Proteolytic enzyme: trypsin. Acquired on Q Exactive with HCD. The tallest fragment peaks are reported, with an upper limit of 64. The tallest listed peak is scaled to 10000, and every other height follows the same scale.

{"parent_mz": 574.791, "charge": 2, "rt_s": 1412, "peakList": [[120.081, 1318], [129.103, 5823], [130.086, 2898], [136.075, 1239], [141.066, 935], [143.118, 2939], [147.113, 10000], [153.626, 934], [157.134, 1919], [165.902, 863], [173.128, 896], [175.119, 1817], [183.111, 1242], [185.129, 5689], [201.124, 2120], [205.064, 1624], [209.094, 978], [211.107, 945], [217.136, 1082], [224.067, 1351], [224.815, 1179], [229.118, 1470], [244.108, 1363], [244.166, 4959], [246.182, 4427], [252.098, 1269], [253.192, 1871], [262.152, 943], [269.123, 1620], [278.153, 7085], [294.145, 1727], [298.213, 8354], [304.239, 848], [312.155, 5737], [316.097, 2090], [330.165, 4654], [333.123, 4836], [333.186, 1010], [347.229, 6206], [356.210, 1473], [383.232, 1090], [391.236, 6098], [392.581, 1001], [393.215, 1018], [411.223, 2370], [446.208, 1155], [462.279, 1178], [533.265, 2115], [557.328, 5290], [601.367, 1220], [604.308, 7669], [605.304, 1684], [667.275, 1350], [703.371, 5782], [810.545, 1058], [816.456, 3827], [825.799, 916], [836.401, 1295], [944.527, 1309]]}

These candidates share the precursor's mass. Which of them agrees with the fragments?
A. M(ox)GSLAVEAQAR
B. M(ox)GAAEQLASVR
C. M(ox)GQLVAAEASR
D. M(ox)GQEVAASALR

The answer is M(ox)GQLVAAEASR, option C. Ion types: b and y; matched: 3 for A, 3 for B, 11 for C and 5 for D.

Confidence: 99%
Peak identities: 141.066 -> b2-CH4SO | 175.119 -> y1 | 205.064 -> b2 | 262.152 -> y2 | 269.123 -> b3-CH4SO | 294.145 -> y6-NH3²⁺ | 316.097 -> b3-NH3 | 333.123 -> b3 | 333.186 -> y3 | 446.208 -> b4 | 533.265 -> y5 | 604.308 -> y6 | 703.371 -> y7 | 816.456 -> y8 | 944.527 -> y9